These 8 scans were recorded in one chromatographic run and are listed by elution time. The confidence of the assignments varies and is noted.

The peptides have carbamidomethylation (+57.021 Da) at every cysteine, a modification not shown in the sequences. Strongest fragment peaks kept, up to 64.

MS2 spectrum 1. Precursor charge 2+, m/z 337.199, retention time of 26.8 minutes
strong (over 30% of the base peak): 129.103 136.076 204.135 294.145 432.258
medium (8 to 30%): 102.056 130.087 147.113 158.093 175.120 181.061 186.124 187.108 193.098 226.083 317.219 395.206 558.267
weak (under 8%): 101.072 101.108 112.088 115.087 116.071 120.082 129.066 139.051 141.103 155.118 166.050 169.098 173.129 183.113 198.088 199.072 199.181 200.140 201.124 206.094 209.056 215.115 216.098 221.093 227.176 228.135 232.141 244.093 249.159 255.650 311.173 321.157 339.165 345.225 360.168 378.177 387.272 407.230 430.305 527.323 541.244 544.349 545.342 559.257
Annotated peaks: no assignments
Best hit: no reliable match

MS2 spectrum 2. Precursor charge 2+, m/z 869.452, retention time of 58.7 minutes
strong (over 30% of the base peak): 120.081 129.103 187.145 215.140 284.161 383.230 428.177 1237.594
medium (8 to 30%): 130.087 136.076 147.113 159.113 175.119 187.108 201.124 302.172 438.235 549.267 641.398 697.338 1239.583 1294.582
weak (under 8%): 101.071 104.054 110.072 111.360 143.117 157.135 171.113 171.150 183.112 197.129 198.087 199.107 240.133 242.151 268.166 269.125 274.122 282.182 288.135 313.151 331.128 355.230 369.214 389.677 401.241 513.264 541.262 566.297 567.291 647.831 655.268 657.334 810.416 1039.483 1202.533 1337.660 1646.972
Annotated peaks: no assignments
Best hit: no reliable match
Some peaks fit a peptide that may have been co-isolated: TISVVPTNDLMQSGFK [z=2] - y1 147.113, b2 215.140, b3 302.172, b4 401.241, y4 438.235, y5 566.297, y6 697.338, y7 810.416, y9 1039.483, y11 1237.594

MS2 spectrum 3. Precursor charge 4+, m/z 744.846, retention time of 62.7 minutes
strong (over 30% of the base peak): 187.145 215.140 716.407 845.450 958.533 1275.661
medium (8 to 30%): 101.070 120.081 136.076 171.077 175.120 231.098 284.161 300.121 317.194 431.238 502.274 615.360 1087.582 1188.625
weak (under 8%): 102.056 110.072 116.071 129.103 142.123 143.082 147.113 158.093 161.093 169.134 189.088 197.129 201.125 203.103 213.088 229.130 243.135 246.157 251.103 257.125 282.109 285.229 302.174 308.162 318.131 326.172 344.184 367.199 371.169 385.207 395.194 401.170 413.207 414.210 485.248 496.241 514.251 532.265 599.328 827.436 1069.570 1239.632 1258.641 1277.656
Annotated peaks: no assignments
Best hit: no reliable match
Some peaks fit a peptide that may have been co-isolated: TLSTEIETLANAAR [z=2] - y1 175.120, b2 215.140, y2 246.157, b3 302.174, y3 317.194, y4 431.238, y5 502.274, b5 532.265, y6 615.360, y7 716.407, y8 845.450, y9 958.533, y10 1087.582, y11 1188.625, y12 1275.661

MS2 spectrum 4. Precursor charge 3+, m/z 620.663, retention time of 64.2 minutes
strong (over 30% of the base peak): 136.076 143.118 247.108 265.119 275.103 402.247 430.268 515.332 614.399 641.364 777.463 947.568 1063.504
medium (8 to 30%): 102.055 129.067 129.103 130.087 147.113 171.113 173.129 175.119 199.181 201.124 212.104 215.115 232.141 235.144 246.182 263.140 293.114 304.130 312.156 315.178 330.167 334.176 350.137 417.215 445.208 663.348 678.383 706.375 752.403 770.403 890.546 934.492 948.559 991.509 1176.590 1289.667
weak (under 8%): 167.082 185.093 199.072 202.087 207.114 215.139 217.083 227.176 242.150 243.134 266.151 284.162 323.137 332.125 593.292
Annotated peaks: no assignments
Best hit: unidentified
Some peaks fit a peptide that may have been co-isolated: EYGLYVLGIGR [z=2] - y1 175.119, y2 232.141, b2 293.114, b3 350.137, y4 402.247, y5 515.332, y6 614.399, y7 777.463, y8 890.546, y9 947.568

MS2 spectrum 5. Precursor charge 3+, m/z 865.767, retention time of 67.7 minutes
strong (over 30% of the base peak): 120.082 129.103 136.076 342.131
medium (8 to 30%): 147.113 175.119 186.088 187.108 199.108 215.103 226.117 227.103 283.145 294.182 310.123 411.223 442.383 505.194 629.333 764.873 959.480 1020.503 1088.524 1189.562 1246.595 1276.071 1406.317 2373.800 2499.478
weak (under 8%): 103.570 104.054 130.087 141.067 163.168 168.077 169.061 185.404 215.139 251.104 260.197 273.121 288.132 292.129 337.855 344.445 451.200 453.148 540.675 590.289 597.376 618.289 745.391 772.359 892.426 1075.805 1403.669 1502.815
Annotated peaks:
- 147.113: y1 +K
- 294.182: y2 +F
- 629.333: y5 +TAY
- 1020.503: y8 +DYL
- 1246.595: y10 +PE
- 186.088: b2 +QG
- 129.103: y1-H2O
- 130.087: y1-NH3
- 168.077: b2-H2O
- 169.061: b2-NH3
- 342.131: internal PED
- 505.194: internal PEDY
- 120.082: immonium F
- 136.076: immonium Y
Best hit: QGFYQENKVVGVPEDYLTAYFK
Assignment confidence: 90%

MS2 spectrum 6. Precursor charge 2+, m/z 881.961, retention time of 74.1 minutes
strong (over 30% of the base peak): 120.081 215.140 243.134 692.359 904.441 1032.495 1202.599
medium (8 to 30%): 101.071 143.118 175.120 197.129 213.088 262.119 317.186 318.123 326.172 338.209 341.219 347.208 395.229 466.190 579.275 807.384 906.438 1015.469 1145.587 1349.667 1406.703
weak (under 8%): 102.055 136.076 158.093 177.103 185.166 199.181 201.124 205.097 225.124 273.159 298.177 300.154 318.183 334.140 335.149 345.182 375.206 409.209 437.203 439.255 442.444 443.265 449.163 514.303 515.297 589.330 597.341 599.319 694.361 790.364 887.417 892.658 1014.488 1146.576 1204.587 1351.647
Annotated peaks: no assignments
Best hit: no confident match
Some peaks fit a peptide that may have been co-isolated: ELLGFGIQPDIIMCR [z=2] - y1 175.120, b2 243.134, y2 335.149, y3 466.190, y4 579.275, y5 692.359, y6 807.384, y7 904.441, y8 1032.495, y9 1145.587, y10 1202.599, y11 1349.667

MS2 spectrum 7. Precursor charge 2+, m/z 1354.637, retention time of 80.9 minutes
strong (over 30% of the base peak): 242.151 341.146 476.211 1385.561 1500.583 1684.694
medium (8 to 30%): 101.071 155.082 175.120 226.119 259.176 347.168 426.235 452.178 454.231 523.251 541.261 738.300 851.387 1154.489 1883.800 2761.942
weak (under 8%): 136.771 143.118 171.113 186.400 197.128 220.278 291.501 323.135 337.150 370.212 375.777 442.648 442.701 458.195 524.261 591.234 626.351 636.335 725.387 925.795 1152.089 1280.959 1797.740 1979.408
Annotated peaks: no assignments
Best hit: unidentified
Some peaks fit a peptide that may have been co-isolated: AGLQPGADISIALDCASSELFDEGDR [z=2] - y1 175.120, b3 242.151, y3 347.168, b4 370.212, y4 476.211, y5 591.234, y7 851.387, y10 1154.489, y12 1385.561, y13 1500.583

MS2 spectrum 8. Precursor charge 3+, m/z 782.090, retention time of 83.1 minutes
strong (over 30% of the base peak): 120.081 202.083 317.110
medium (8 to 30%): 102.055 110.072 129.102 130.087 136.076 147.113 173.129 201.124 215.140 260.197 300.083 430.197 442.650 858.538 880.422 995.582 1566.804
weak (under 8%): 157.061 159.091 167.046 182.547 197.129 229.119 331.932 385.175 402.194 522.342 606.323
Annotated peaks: no assignments
Best hit: none found

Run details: Conditions of this sample: material: cell pellet. Proteins were cut into peptides with trypsin. For these measurements the instrument was Q Exactive.